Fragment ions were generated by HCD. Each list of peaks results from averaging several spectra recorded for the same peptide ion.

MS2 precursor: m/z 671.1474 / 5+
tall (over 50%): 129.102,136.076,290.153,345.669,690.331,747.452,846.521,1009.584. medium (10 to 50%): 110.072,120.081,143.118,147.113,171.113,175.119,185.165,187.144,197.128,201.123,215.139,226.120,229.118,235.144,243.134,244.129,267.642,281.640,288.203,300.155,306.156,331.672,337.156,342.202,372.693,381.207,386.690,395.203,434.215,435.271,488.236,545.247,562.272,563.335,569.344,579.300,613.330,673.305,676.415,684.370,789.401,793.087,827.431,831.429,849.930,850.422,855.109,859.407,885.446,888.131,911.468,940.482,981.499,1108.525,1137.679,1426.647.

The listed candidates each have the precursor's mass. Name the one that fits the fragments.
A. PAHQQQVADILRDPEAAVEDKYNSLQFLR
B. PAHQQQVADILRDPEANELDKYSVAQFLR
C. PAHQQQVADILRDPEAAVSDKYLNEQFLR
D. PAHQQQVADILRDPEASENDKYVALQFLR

Answer: D
Match counts for b and y ions: 22 for A, 21 for B, 21 for C and 27 for D.

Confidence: 99%
Labelled peaks:
immonium H: 110.072
immonium F: 120.081
immonium Y: 136.076
int(VA-CO): 143.118
int(VA): 171.113
y1: 175.119
int(DI-CO): 201.123
int(DI): 229.118
int(DK): 244.129
b5 2+: 281.640
y2: 288.203
int(ADI): 300.155
b3: 306.156
b6-NH3 2+: 337.156
int(DIL): 342.202
b6 2+: 345.669
b7-NH3 2+: 386.690
b7 2+: 395.203
b4: 434.215
y3: 435.271
b9 2+: 488.236
b5-NH3: 545.247
b5: 562.272
y4: 563.335
y9 2+: 569.344
b6-NH3: 673.305
y5: 676.415
b6: 690.331
y6: 747.452
b7: 789.401
y20 3+: 793.087
y14 2+: 827.431
y21 3+: 831.429
y7: 846.521
b15 2+: 849.930
b15 2+ M+1: 850.422
y22 3+: 855.109
b16 2+: 885.446
y23 3+: 888.131
y16 2+: 940.482
y8: 1009.584
y9: 1137.679